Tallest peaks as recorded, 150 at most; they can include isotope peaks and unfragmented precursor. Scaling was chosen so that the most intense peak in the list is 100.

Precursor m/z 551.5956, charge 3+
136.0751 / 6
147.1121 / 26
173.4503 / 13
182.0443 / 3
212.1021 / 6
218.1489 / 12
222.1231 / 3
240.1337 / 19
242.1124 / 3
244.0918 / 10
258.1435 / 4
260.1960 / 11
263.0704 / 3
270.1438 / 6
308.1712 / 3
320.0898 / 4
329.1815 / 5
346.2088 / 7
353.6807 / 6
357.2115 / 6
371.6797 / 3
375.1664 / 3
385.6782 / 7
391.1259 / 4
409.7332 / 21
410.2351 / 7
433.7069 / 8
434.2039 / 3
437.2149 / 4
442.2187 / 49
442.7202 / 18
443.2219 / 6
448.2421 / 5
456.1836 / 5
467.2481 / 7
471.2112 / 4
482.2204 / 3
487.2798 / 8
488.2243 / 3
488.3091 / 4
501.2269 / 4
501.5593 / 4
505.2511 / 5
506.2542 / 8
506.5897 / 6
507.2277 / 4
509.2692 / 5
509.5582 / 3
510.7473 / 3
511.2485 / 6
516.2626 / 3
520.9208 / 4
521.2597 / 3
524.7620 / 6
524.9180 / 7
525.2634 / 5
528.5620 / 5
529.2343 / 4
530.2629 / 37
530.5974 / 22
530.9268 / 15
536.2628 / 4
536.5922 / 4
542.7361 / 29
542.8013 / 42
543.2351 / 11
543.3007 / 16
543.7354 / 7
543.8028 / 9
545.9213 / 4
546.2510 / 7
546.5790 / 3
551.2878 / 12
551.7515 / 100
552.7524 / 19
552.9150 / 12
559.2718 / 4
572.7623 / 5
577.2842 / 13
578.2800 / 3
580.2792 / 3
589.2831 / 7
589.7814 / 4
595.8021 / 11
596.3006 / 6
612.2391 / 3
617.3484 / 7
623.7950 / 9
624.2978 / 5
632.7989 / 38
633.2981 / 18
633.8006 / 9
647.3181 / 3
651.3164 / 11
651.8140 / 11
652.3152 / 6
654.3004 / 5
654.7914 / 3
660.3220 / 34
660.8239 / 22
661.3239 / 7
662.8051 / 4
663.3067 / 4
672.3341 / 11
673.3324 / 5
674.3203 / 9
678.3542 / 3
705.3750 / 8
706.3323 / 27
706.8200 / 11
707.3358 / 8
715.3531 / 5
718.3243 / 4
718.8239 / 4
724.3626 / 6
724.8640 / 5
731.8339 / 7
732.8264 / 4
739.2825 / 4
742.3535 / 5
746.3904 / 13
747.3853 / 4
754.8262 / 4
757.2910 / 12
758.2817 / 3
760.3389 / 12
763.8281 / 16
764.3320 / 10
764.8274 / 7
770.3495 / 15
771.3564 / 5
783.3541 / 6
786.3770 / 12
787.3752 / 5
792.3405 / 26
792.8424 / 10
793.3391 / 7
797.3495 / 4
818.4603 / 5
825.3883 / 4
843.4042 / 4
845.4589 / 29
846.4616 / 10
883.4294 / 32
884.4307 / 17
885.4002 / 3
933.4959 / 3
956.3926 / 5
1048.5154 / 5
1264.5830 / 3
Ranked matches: {"M(ox)K(cm)EGIHPNYYQAK": 0.75}
Observed mass: 1651.765 Da
Assigned peaks:
147.1121 y1
218.1489 y2
346.2088 y3
509.2692 y4
672.3341 y5
786.3770 y6
883.4294 y7
442.2187 y7++
510.7473 y8++
595.8021 y10++
660.3220 y11++
770.3495 b6
385.6782 b6++
572.7623 b9++
718.3243 b11++
329.1815 y3-NH3
433.7069 y7-NH3++
651.3164 y11-H2O++
651.8140 y11-NH3++
270.1438 b2-CH4SO
482.2204 b8-H2O++
742.3535 a6
530.2629 precursor-CH4SO+++
545.9213 precursor-NH3+++
308.1712 internal GIH
375.1664 internal PNY
437.2149 internal EGIH
136.0751 immonium Y
442.7202 y7++ isotope
443.2219 y7++ 2nd isotope
530.5974 precursor-CH4SO+++ isotope
530.9268 precursor-CH4SO+++ 2nd isotope
546.2510 precursor-NH3+++ isotope
596.3006 y10++ isotope
652.3152 y11-NH3++ isotope
660.8239 y11++ isotope
661.3239 y11++ 2nd isotope
673.3324 y5 isotope
718.8239 b11++ isotope
771.3564 b6 isotope
787.3752 y6 isotope
884.4307 y7 isotope

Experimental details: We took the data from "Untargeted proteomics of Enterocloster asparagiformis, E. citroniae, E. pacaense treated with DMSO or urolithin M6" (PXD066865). Recorded for this sample: material: cell lysate; treatment: vehicle (DMSO); time: 4 h. Proteolytic enzyme: trypsin. MS used: Orbitrap Fusion.